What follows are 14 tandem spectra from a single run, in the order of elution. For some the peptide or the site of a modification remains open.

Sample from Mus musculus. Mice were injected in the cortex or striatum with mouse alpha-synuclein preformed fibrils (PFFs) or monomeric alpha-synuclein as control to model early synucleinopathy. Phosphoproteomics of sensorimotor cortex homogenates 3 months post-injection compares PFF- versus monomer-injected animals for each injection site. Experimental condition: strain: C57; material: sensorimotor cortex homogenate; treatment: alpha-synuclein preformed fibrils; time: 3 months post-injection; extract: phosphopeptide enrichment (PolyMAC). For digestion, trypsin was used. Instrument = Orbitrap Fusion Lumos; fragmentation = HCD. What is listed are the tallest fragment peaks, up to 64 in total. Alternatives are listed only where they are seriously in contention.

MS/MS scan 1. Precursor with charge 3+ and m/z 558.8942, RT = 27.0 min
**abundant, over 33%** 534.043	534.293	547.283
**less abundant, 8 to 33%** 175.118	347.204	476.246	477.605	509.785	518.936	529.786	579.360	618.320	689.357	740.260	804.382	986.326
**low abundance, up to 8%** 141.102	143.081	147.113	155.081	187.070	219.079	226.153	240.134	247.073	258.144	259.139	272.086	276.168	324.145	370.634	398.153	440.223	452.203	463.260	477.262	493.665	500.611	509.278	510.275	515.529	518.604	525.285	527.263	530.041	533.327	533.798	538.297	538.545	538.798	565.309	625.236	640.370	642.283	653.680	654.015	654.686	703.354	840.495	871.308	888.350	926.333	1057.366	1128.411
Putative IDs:
1. SRS[Phospho]DVDMDAAAEATR 55%
2. S[Phospho]RSDVDMDAAAEATR 35%
Fragment matches under the best match:
m/z 547.283: y5+
m/z 618.320: y6+
m/z 740.260: b6+
m/z 476.246: y4+
m/z 986.326: b8+
m/z 689.357: y7+
m/z 347.204: y3+
m/z 175.118: y1+
m/z 804.382: y8+
m/z 642.283: b6-H3PO4+
m/z 1057.366: b9+
m/z 625.236: b5+
m/z 493.665: b8++
m/z 871.308: b7+
m/z 888.350: b8-H3PO4+
m/z 259.139: y2-NH3+
m/z 370.634: b6++
m/z 276.168: y2+
m/z 1128.411: b10+

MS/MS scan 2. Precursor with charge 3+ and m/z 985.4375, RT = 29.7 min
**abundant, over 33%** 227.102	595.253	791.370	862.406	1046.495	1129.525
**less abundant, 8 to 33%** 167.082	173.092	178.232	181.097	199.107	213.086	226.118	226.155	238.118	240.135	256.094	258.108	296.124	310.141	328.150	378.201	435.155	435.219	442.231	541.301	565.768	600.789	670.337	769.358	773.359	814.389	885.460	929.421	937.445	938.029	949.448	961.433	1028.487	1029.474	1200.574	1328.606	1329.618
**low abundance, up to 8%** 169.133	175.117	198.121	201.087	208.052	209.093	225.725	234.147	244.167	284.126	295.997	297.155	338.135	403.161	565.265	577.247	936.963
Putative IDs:
1. GSEPETPSEKVEGSNGAAT[Phospho]PSAPVC[Carbamidomethyl]GSGSK 85%
Modified residues: phosphorylation on T19 and carbamidomethylation on C25
Molecular formula: C116H189N34O52PS
Calculated mass: 2953.2648 Da
Order taken from the database: G1-T19, P23-V24, S27-G28, S29-K30
Fragment matches:
m/z 791.370: y8+
m/z 1046.495: y11+
m/z 227.102: int EP
m/z 862.406: y9+
m/z 1129.525: y12-H3PO4+
m/z 595.253: y6+
m/z 328.150: int PET
m/z 199.107: int TP
m/z 442.231: int PSEK
m/z 435.219: y5+
m/z 310.141: int PET-H2O
m/z 949.448: y10+
m/z 1200.574: y13-H3PO4+
m/z 1329.618: y15-H3PO4+ M+1
m/z 541.301: int PSEKV
m/z 1028.487: y11-H2O+
m/z 773.359: y8-H2O+
m/z 1029.474: y11-NH3+
m/z 256.094: b3-H2O+
m/z 181.097: int TP-H2O
m/z 1328.606: y15-H3PO4+
m/z 378.201: y4+
m/z 600.789: y13-H3PO4++
m/z 565.265: y12-H3PO4++
m/z 577.247: y6-H2O+
m/z 209.093: int EP-H2O
m/z 234.147: y2+

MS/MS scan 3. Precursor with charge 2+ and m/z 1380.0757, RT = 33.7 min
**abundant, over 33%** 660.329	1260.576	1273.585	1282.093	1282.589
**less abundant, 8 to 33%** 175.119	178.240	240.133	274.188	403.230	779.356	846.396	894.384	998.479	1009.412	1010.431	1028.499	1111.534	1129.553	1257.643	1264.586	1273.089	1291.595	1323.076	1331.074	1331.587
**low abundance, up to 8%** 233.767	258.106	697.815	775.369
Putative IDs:
1. AEGYEKTDDVS[Phospho]EKTS[Phospho]LADQEEVR 80%
2. AEGYEKTDDVS[Phospho]EKT[Phospho]SLADQEEVR 15%
Fragment matches under the best match:
m/z 660.329: y5+
m/z 1331.587: prec-H3PO4++ M+1
m/z 846.396: y7+
m/z 1009.412: b9+
m/z 175.119: y1+
m/z 274.188: y2+
m/z 894.384: b8+
m/z 1028.499: y9-H3PO4+
m/z 1331.074: prec-H3PO4++
m/z 1129.553: y10-H3PO4+
m/z 779.356: b7+
m/z 1257.643: y11-H3PO4+
m/z 403.230: y3+
m/z 258.106: b3+

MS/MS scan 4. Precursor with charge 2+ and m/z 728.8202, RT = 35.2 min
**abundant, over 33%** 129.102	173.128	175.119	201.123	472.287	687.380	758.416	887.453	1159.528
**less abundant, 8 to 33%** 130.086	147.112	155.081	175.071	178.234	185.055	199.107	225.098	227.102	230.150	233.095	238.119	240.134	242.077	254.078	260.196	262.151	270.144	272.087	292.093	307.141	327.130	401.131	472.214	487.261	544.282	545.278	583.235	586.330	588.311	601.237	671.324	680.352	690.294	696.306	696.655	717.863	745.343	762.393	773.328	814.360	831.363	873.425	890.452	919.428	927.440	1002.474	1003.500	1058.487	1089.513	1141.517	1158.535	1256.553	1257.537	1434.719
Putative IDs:
1. SLS[Phospho]SDEATNPISR 98%
Modified residues: phosphorylation on S3
Molecular formula: C55H94N17O27P
Calculated mass: 1455.6243 Da
Order taken from the database: S1-L2, P10-I11
Fragment matches:
m/z 173.128: a2+
m/z 472.287: y4+
m/z 758.416: y7+
m/z 887.453: y8+
m/z 687.380: y6+
m/z 175.119: y1+
m/z 201.123: b2+
m/z 586.330: y5+
m/z 1158.535: y11-H3PO4+
m/z 1002.474: y9+
m/z 262.151: y2+
m/z 270.144: b3-H3PO4+
m/z 1089.513: y10+
m/z 773.328: b8-H3PO4+

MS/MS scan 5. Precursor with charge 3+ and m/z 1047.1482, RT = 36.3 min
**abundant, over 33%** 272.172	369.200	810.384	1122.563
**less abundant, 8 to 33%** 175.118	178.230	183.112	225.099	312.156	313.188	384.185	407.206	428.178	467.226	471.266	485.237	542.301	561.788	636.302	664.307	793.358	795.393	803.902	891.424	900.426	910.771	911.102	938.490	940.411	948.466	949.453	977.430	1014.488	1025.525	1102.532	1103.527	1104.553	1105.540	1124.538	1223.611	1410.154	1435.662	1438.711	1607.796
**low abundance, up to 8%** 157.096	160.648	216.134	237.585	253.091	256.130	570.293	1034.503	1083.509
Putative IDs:
1. S[Phospho]LEPSENVHGAGGAFPASQTPSKPASADGHR 80%
2. SLEPS[Phospho]ENVHGAGGAFPASQTPSKPASADGHR 10%
Fragment matches under the best match:
m/z 810.384: y8+
m/z 1122.563: y11+
m/z 369.200: y3+
m/z 175.118: y1+
m/z 1223.611: y12+
m/z 312.156: b3-H3PO4+
m/z 911.102: y28+++ M+1
m/z 428.178: int PSEN
m/z 1435.662: b15-H3PO4+
m/z 1103.527: b11-H3PO4+
m/z 1102.532: y23++
m/z 561.788: y11++
m/z 1105.540: y11-NH3+
m/z 1438.711: y14+
m/z 910.771: y28+++
m/z 795.393: y16-NH3++
m/z 1025.525: y10+
m/z 938.490: y9+
m/z 1014.488: prec-H3PO4+++
m/z 384.185: int PASQ
m/z 793.358: y8-NH3+
m/z 664.307: int PSENVH
m/z 1104.553: y11-H2O+
m/z 313.188: int PSK
m/z 183.112: b2-H3PO4+
m/z 803.902: y16++
m/z 485.237: int PASQT
m/z 253.091: a2+
m/z 216.134: int SK
m/z 256.130: int PAS

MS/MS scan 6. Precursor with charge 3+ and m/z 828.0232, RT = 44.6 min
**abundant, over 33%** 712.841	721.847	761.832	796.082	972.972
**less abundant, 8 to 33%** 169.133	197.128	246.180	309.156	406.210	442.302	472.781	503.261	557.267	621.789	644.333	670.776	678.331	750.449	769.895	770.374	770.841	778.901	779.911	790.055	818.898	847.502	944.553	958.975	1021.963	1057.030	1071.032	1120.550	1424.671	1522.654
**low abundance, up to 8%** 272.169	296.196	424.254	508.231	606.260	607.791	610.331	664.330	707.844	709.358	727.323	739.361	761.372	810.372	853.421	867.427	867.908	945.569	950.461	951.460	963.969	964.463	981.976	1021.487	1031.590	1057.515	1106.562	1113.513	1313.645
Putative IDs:
1. RGC[Carbamidomethyl]C[Carbamidomethyl]Y[Phospho]SGSLQEC[Carbamidomethyl]PPGPPAPRR 30%
2. RGC[Carbamidomethyl]C[Carbamidomethyl]YSGS[Phospho]LQEC[Carbamidomethyl]PPGPPAPRR 15%
3. RGC[Carbamidomethyl]C[Carbamidomethyl]YS[Phospho]GSLQEC[Carbamidomethyl]PPGPPAPRR 15%
Fragment matches under the best match:
m/z 944.553: y9+
m/z 847.502: y8+
m/z 750.449: y7+
m/z 472.781: y9++
m/z 424.254: y8++

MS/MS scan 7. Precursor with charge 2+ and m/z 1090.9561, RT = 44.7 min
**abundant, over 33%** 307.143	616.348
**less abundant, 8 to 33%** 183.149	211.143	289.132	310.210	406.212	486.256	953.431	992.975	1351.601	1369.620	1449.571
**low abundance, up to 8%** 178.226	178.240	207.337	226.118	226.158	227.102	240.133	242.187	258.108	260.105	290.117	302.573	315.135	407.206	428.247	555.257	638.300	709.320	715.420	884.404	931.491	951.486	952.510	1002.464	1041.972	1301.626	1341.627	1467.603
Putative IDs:
1. LKEDS[Phospho]EAES[Phospho]TESVPLVC[Carbamidomethyl]K 45%
2. LKEDS[Phospho]EAEST[Phospho]ESVPLVC[Carbamidomethyl]K 40%
3. LKEDS[Phospho]EAESTES[Phospho]VPLVC[Carbamidomethyl]K 10%
Fragment matches under the best match:
m/z 616.348: y5+
m/z 307.143: y2+
m/z 406.212: y3+
m/z 211.143: int PL
m/z 183.149: int PL-CO
m/z 310.210: int VPL
m/z 486.256: b4+
m/z 289.132: y2-H2O+
m/z 260.105: int VC[Carbamidomethyl]
m/z 1041.972: prec-H3PO4++
m/z 884.404: b8-H3PO4+
m/z 242.187: b2+
m/z 931.491: y8+
m/z 290.117: y2-NH3+
m/z 715.420: y6+

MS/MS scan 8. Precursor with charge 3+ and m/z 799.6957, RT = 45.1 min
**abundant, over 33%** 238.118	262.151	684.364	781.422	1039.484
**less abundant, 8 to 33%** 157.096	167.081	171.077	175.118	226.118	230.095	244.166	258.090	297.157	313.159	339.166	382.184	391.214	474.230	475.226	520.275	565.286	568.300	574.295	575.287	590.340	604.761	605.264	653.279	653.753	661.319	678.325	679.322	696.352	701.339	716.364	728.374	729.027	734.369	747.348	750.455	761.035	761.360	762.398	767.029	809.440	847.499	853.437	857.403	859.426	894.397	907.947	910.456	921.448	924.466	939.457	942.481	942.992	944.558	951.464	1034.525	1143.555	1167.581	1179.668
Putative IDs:
1. RS[Phospho]SS[Phospho]PAELELKDDLQQAHGR 45%
2. RSS[Phospho]S[Phospho]PAELELKDDLQQAHGR 45%
Fragment matches under the best match:
m/z 1039.484: y9+
m/z 1167.581: y10+
m/z 924.466: y8+
m/z 767.029: prec-H3PO4+++
m/z 696.352: y6+
m/z 679.322: y6-NH3+
m/z 910.456: y16++
m/z 175.118: y1+
m/z 809.440: y7+
m/z 853.437: y15-NH3++
m/z 568.300: y5+
m/z 313.159: b3-H3PO4+
m/z 575.287: y10-H2O++

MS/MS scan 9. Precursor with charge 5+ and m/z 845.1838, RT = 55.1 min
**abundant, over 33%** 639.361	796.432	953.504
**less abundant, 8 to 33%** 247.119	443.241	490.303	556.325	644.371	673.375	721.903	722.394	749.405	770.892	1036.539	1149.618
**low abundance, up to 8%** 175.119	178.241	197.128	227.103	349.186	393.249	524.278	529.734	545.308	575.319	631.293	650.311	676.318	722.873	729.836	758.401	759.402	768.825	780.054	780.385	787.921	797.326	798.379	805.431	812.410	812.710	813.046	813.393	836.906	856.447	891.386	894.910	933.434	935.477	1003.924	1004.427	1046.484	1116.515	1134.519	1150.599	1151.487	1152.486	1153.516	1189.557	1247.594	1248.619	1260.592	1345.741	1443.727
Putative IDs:
1. [Gln->pyro-Glu]-QRPHESPC[Carbamidomethyl]TLAC[Carbamidomethyl]DTSGPEVSQIPC[Carbamidomethyl]RPQPQS[Phospho]PLGSQEK 55%
Fragment matches:
m/z 894.910: y15++
m/z 1004.427: b18++ M+1
m/z 758.401: y7+
m/z 1152.486: b21-NH3++
m/z 1003.924: b18++
m/z 529.734: b9-H2O++
m/z 1189.557: b10+
m/z 631.293: b5+
m/z 1260.592: b11+

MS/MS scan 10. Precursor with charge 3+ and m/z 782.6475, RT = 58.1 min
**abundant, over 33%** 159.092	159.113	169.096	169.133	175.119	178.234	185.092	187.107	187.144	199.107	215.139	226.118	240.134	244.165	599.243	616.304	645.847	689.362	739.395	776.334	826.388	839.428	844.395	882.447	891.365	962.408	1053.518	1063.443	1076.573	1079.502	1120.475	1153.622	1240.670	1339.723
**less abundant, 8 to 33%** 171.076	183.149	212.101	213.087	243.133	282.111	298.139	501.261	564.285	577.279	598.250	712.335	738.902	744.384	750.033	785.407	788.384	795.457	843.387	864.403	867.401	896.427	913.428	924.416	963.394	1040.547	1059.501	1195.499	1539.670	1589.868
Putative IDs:
1. LESEEDS[Phospho]IGWGTADC[Carbamidomethyl]GPEASR 50%
2. LES[Phospho]EEDSIGWGTADC[Carbamidomethyl]GPEASR 40%
Fragment matches under the best match:
m/z 776.334: y7+
m/z 616.304: y6+
m/z 159.092: immonium W
m/z 1120.475: y11+
m/z 891.365: y8+
m/z 962.408: y9+
m/z 215.139: a2+
m/z 175.119: y1+
m/z 1063.443: y10+
m/z 298.139: int PEA
m/z 243.133: b2+

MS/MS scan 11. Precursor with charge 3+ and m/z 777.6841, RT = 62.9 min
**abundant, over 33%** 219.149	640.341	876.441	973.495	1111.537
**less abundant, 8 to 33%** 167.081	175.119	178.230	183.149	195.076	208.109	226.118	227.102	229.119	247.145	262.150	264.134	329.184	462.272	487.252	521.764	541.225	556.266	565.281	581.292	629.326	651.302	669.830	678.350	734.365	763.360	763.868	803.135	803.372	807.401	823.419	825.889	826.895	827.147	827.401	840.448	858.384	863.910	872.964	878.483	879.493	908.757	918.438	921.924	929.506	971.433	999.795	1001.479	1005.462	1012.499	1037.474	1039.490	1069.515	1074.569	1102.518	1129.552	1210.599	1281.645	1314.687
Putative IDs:
1. VFSGGEDLEAVSS[Phospho]PPTSESLSR 95%
Modified residues: phosphorylation on S13
Molecular formula: C95H152N25O41P
Calculated mass: 2330.0315 Da
Order taken from the database: V1-F2, S3-A10, V11-S13, P15-T16, S17-E18, S19-L20
Fragment matches:
m/z 876.441: y8+
m/z 219.149: a2+
m/z 973.495: y9+
m/z 487.252: y9++
m/z 175.119: y1+
m/z 262.150: y2+
m/z 521.764: y10-H3PO4++
m/z 247.145: b2+
m/z 921.924: y18-H3PO4++
m/z 1005.462: b10+
m/z 462.272: y4+
m/z 1129.552: y11-H3PO4+
m/z 678.350: y6+
m/z 565.281: y11-H3PO4++

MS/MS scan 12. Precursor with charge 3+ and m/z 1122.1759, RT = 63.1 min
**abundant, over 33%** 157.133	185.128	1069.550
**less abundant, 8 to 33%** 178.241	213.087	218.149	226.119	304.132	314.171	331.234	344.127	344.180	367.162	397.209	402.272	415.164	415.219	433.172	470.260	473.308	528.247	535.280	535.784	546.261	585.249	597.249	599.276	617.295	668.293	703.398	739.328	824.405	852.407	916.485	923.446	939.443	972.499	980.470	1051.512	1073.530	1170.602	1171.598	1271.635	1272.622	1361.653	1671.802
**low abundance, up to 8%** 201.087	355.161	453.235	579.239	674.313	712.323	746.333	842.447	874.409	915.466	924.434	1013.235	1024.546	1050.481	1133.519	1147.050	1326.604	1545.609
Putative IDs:
1. ALETMAEQTTDVVHS[Phospho]PSTDTTPGPDTEAALAK 90%
Modified residues: phosphorylation on S15
Molecular formula: C137H223N36O58PS
Calculated mass: 3363.5065 Da
Order taken from the database: A1-L2, Q8-S15, P16-D19, G23-D25, T26-E27, A31-K32
Fragment matches:
m/z 1069.550: y11+
m/z 157.133: a2+
m/z 185.128: b2+
m/z 213.087: int PD
m/z 397.209: b4-H2O+
m/z 415.219: b4+
m/z 972.499: y10+
m/z 597.249: int PGPDTE
m/z 218.149: y2+
m/z 703.398: y7+
m/z 314.171: b3+
m/z 473.308: y5+
m/z 331.234: y3+
m/z 367.162: int PGPD
m/z 535.784: y11++ M+1
m/z 528.247: b5-H2O+
m/z 402.272: y4+
m/z 1171.598: y12+ M+1
m/z 433.172: int ETMA
m/z 546.261: b5+
m/z 344.180: int LET
m/z 535.280: y11++
m/z 617.295: b6+
m/z 304.132: int TMA
m/z 1170.602: y12+
m/z 1671.802: y17+
m/z 585.249: int PDTEAA
m/z 939.443: y19-H3PO4++
m/z 1271.635: y13+
m/z 201.087: int AE
m/z 746.333: b7+

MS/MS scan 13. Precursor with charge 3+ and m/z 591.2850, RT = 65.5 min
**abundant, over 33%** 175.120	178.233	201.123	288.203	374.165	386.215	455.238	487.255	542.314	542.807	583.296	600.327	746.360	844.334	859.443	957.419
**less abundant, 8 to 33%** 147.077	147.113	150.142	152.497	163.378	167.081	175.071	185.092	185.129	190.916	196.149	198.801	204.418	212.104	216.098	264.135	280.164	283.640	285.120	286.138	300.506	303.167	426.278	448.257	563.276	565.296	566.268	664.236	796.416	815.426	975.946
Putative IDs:
1. SSQALLSQLYQS[Phospho]PNR 99%
Modified residues: phosphorylation on S12
Molecular formula: C72H119N22O28P
Calculated mass: 1770.8302 Da
Order taken from the database: Q3-A4, L6-Q8, Y10-S12, P13-N14
Fragment matches:
m/z 746.360: y6-H3PO4+
m/z 583.296: y5-H3PO4+
m/z 386.215: y3+
m/z 859.443: y7-H3PO4+
m/z 844.334: y6+
m/z 374.165: b4+
m/z 487.255: b5+
m/z 201.123: int LS
m/z 957.419: y7+
m/z 175.120: y1+
m/z 455.238: y4-H3PO4+
m/z 216.098: int SQ
m/z 285.120: b3-H2O+
m/z 815.426: b8+
m/z 175.071: b2+
m/z 147.077: a2+
m/z 212.104: int PN
m/z 185.129: int AL

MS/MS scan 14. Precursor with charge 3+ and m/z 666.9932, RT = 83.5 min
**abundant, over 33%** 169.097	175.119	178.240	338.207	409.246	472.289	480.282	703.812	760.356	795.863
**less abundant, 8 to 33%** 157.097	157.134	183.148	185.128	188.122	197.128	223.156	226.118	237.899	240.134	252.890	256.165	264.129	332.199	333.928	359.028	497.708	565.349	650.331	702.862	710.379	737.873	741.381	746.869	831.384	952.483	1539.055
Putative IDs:
1. [Gln->pyro-Glu]-QLLAALAQSNHDTT[Phospho]PTVR 55%
2. [Gln->pyro-Glu]-QLLAALAQSNHDT[Phospho]TPTVR 20%
3. [Gln->pyro-Glu]-QLLAALAQS[Phospho]NHDTTPTVR 15%
Fragment matches under the best match:
m/z 409.246: b4+
m/z 338.207: b3+
m/z 472.289: y4+
m/z 175.119: y1+
m/z 795.863: y14++
m/z 760.356: y13++
m/z 703.812: y12++
m/z 480.282: b5+
m/z 831.384: y15++
m/z 256.165: int LAA
m/z 746.869: y14-H3PO4++
m/z 197.128: a2+
m/z 185.128: int LA
m/z 157.134: int LA-CO
m/z 188.122: y3++